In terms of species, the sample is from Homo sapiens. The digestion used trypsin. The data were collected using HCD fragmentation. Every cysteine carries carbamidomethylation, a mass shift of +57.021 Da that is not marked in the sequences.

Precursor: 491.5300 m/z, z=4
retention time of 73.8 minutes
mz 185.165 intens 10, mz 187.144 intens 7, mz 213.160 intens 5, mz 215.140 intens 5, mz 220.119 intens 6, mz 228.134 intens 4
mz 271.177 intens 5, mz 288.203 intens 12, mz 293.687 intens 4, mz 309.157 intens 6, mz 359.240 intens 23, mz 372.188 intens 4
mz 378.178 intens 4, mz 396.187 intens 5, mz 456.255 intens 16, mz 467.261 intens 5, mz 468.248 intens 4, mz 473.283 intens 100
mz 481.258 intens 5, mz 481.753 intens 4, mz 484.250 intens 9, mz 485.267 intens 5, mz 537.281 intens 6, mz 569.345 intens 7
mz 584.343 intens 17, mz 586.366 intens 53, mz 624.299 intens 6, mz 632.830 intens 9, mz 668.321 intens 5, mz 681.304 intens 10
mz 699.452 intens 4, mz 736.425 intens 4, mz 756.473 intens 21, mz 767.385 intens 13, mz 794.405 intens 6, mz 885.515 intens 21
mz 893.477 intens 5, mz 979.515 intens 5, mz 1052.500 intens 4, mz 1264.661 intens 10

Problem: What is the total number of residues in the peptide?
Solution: Length: 18 residues.

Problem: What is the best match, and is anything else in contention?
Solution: VLKDQPPNSVEGLLNALR
Estimated probability: 0.99

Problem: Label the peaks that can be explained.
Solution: 185.165 -> a2; 213.160 -> b2; 228.134 -> internal LN; 271.177 -> y2-NH3; 288.203 -> y2; 293.687 -> y5++; 309.157 -> internal PPN; 359.240 -> y3; 372.188 -> internal KDQ; 396.187 -> internal PPNS; 456.255 -> y4-NH3; 473.283 -> y4; 481.258 -> b9-H2O++; 481.753 -> b9-NH3++; 569.345 -> y5-NH3; 584.343 -> b5; 586.366 -> y5; 624.299 -> internal PPNSVE; 632.830 -> b12++; 699.452 -> y6; 756.473 -> y7; 885.515 -> y8; 979.515 -> b9; 1264.661 -> b12

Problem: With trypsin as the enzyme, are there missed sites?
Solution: 1, namely after K3.